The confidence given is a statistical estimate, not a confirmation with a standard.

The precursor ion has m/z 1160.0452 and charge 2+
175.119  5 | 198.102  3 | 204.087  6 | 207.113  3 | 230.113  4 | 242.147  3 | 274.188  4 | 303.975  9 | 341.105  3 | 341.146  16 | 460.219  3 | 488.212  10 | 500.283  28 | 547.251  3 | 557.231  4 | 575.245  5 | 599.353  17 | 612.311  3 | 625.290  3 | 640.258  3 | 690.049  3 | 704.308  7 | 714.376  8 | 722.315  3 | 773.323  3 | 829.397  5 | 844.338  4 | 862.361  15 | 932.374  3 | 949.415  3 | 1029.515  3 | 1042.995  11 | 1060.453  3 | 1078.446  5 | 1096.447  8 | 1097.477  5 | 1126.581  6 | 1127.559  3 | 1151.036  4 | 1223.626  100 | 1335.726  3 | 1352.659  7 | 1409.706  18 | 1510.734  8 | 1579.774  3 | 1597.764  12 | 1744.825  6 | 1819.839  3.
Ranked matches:
#1 SFPDQFSTGEPPSLDDVPEVR | very strong
PTMs: none | Chemical formula: C102H151N25O37 | Monoisotopic mass: 2318.0703 Da | Error: +2.4 ppm | Intensity explained: 79% | Protein: Carboxypeptidase D (CPD, E1BLR9) | Taxon: Bos taurus | Residues the ladder does not order: S1-F2, P3-Q5, S13-L14, P18-E19
Peak labels: 175.119 = y1; 207.113 = a2; 274.188 = y2; 341.146 = PDQ internal; 488.212 = FPDQ internal; 500.283 = y4; 547.251 = a5; 557.231 = b5-18; 575.245 = b5; 599.353 = y5; 612.311 = y11^2; 704.308 = b6-18; 714.376 = y6; 722.315 = b6; 829.397 = y7; 949.415 = b9-18; 1029.515 = y9; 1042.995 = y19^2; 1078.446 = b10-18; 1096.447 = b10; 1126.581 = y10; 1151.036 = precursor-18^2; 1223.626 = y11; 1352.659 = y12; 1409.706 = y13; 1510.734 = y14; 1579.774 = y15-18; 1597.764 = y15; 1744.825 = y16

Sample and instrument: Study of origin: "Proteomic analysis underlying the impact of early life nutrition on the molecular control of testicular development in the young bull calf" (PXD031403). organism=Bos taurus. Sample conditions: material: testes parenchyma. The digesting enzyme was trypsin. Which instrument and fragmentation? Q Exactive and HCD.